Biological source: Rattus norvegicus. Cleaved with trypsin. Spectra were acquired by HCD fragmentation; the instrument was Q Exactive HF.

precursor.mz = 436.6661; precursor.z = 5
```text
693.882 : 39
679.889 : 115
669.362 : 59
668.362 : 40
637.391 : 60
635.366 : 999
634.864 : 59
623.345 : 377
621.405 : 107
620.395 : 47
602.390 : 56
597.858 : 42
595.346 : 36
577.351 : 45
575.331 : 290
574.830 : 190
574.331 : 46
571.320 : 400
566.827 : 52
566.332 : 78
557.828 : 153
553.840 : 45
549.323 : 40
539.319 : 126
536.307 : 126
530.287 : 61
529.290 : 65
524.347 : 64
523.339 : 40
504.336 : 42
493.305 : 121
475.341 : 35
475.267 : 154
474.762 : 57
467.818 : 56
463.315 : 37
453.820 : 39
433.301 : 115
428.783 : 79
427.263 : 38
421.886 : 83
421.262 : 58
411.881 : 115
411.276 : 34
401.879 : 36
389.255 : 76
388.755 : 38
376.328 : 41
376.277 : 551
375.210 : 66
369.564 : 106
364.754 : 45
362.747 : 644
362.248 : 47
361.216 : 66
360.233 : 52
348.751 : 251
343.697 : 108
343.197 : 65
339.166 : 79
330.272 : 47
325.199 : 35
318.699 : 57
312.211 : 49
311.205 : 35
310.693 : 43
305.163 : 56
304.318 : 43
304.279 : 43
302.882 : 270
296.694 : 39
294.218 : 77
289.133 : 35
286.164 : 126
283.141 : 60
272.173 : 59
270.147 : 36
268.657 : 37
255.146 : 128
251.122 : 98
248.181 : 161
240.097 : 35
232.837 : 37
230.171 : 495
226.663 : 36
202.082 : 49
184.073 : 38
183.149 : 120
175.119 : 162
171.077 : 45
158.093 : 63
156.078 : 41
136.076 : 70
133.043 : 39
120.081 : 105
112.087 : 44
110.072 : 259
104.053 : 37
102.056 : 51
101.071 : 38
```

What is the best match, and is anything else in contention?
(tmt)-K(tmt)HPLMEEQVK(tmt)PR (very strong)

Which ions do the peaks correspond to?
175.119,y1 +R
272.173,y2 +P
364.754,y4^2 +VK(tmt)
428.783,y5^2 +Q
493.305,y6^2 +E
557.828,y7^2 +E
623.345,y8^2 +M
679.889,y9^2 +L
294.218,b1^2 +(tmt)-K(tmt)
362.747,b2^2 +H
411.276,b3^2 +P
467.818,b4^2 +L
312.211,b4^3
597.858,b6^2 +ME
158.093,y1-NH3
255.146,y2-NH3
101.071,imm(Q)
102.056,imm(E)
104.053,imm(M)
110.072,imm(H)
112.087,imm(R-NH3)
230.171,whole tag

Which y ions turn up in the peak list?
y1, y2, y4, y5, y6, y7, y8 and y9.

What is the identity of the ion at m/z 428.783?
mz=428.783; ion=y5^2; description=the last 5 residues (QVKPR), charge 2+

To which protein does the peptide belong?
Semaphorin 4C (Sema4c, A0A096MJS2), residues 415 to 426.